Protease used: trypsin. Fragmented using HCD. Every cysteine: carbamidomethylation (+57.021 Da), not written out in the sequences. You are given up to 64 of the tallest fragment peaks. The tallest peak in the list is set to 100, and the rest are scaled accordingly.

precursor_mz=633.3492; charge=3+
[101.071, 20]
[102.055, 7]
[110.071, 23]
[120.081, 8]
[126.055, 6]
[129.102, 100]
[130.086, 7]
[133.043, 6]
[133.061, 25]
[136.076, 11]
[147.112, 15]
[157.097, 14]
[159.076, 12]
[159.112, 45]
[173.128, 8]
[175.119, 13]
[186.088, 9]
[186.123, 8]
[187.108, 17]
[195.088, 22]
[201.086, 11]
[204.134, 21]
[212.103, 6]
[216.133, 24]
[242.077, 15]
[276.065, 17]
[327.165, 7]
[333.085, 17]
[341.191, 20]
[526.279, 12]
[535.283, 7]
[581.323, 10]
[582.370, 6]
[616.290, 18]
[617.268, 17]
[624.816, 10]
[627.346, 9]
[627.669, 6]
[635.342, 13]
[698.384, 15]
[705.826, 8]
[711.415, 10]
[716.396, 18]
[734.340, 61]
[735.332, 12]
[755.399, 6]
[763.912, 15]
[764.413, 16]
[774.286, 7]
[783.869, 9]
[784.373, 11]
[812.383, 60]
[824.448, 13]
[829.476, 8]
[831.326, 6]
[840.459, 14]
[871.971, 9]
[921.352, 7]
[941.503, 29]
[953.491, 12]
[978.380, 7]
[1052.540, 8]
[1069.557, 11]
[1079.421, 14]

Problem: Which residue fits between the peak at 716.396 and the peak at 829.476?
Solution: Subtraction gives 113.080, which matches the residue mass of leucine or isoleucine (L/I) (113.084).

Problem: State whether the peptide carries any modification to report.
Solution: Nope.

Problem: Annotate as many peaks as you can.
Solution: 147.112 [y1], 204.134 [y2], 341.191 [y3], 582.370 [y5], 711.415 [y6], 840.459 [y7], 941.503 [y8], 1069.557 [y9], 535.283 [y9^2], 635.342 [y11^2], 763.912 [y14^2], 157.097 [b2], 716.396 [b8], 829.476 [b9], 130.086 [y1-NH3], 186.123 [y2-H2O], 187.108 [y2-NH3], 1052.540 [y9-NH3], 526.279 [y9-H2O^2], 755.399 [y14-NH3^2], 698.384 [b8-H2O], 129.102 [a2], 216.133 [a3], 627.346 [prec-H2O^3], 627.669 [prec-NH3^3], 195.088 [int HG], 101.071 [imm(Q)], 102.055 [imm(E)], 110.071 [imm(H)], 764.413 [y14^2 M+1]

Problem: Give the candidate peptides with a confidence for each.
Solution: GVSKGSISIQTEEKIHGK
Confidence in the match: 0.99
Alternatives: none found

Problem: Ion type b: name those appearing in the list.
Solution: b2, b8 and b9.